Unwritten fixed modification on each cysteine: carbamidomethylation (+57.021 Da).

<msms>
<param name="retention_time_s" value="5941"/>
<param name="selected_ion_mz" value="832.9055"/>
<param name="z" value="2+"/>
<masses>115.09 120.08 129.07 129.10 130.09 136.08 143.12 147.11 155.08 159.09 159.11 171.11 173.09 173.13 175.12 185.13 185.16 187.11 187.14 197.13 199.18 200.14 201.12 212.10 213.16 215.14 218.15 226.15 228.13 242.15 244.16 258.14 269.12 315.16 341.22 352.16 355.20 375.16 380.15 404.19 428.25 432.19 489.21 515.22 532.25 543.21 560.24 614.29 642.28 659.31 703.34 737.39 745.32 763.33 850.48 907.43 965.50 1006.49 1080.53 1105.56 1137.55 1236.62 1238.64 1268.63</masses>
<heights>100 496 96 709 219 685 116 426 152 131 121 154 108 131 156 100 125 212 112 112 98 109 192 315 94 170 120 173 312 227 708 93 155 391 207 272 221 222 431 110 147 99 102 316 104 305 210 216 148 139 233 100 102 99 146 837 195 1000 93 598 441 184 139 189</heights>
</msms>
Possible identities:
1. AGGPNYVVGFGSWEPK, 0.99
Modifications: none
Formula: C78H109N19O22
Precursor mass error: -1.8 ppm
Matched intensity: 59%
Cleavages seen: 8 of 15
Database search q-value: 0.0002
Observed mass: 1663.796 Da
Residues whose order the peaks leave open: A1-G2, G3-N5, G9-F10, G11-E14
Marked peaks: 1006.49 y9, 907.43 y8, 129.10 y1-H2O, 244.16 y2, 136.08 immonium Y, 1105.56 y10, 120.08 immonium F, 380.15 b5-NH3, 147.11 y1, 212.10 internal PN, 543.21 b6-NH3, 703.34 y6, 375.16 internal PNY, 355.20 y3-H2O, 130.09 y1-NH3, 560.24 b6, 1268.63 y11, 226.15 y2-H2O, 269.12 internal GPN, 155.08 internal GP, 642.28 b7-NH3, 659.31 b7, 159.09 immonium W, 532.25 a6, 432.19 internal GPNY, 129.07 b2

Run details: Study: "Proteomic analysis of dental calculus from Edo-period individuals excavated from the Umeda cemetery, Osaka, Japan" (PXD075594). Sample details: organism: Homo sapiens; material: dental calculus (archaeological). Proteolysis: trypsin. Data were collected with HCD fragmentation on Q Exactive Plus.